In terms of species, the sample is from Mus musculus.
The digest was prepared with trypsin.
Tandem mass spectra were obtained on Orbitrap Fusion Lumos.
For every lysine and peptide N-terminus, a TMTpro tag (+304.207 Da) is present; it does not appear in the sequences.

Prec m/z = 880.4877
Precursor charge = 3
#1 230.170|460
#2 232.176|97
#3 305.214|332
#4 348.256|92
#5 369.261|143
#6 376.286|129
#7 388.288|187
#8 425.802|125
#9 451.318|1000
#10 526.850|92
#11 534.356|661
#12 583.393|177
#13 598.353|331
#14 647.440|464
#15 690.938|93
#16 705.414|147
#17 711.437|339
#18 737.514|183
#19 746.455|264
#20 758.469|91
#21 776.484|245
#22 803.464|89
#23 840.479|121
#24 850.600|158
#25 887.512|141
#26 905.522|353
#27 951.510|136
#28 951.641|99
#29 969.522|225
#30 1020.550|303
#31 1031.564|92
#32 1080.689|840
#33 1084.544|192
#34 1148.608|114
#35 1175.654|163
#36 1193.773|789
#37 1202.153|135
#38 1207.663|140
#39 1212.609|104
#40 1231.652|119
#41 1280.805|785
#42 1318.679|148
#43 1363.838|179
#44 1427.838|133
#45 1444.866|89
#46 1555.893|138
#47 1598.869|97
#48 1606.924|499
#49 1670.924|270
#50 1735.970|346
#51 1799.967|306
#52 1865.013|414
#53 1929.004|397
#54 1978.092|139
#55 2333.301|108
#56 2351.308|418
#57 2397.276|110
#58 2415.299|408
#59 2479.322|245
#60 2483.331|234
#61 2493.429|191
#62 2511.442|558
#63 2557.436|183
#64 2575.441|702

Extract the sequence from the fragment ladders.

Since the precursor at m/z 880.4877 has charge 3+, its neutral mass is 2638.441 Da.

Here is the y series, read from the C-terminus and starting from water plus a proton (19.018):
y1 451.318: +432.300 = K(+304.21)
y2 598.353: +147.035 = M(+15.99)
y3 711.437: +113.084 = L/I
y4 840.479: +129.042 = E
y5 969.522: +129.043 = E
y6 1084.544: +115.022 = D
y7 1212.609: +128.065 = Q
The gap from the last y ion to the whole peptide (MH+) is 1426.84, which corresponds to an unassigned stretch

b ions, from the N-terminus, starting at a proton (1.007):
b1 737.514: +736.507 = K(+304.21) with the terminal +304.21
b2 850.600: +113.086 = L/I
b3 951.641: +101.041 = T
b4 1080.689: +129.048 = E
b5 1193.773: +113.084 = L/I
b6 1280.805: +87.032 = S
b7 1427.838: +147.033 = M(+15.99)
b8 1555.893: +128.055 = Q
b9 1670.924: +115.031 = D
b10 1799.967: +129.043 = E
b11 1929.004: +129.037 = E
Step from the last b ion to MH+ less water: 692.43 = an unassigned stretch

Match = KLTELSM(ox)QDEELM(ox)K, mass (calc.) = 2638.438 Da. The mass differences alone cannot distinguish L from I.

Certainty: 99%
Peak assignments: whole tag at 305.214; b1++ at 369.261; b2++ at 425.802; y1 at 451.318; y2-CH4SO at 534.356; y2 at 598.353; y3-CH4SO at 647.440; b7-H2O++ at 705.414; y3 at 711.437; b1 at 737.514; y4-CH4SO at 776.484; y4 at 840.479; b2 at 850.600; y5-CH4SO at 905.522; y5-H2O at 951.510; b3 at 951.641; y5 at 969.522; y6-CH4SO at 1020.550; b4 at 1080.689; y6 at 1084.544; y7-CH4SO at 1148.608; b5 at 1193.773; y7 at 1212.609; b6 at 1280.805; b7-CH4SO at 1363.838; b7 at 1427.838; b8 at 1555.893; b9-CH4SO at 1606.924; b9 at 1670.924; b10-CH4SO at 1735.970; b10 at 1799.967; b11-CH4SO at 1865.013; b11 at 1929.004; b12-CH4SO at 1978.092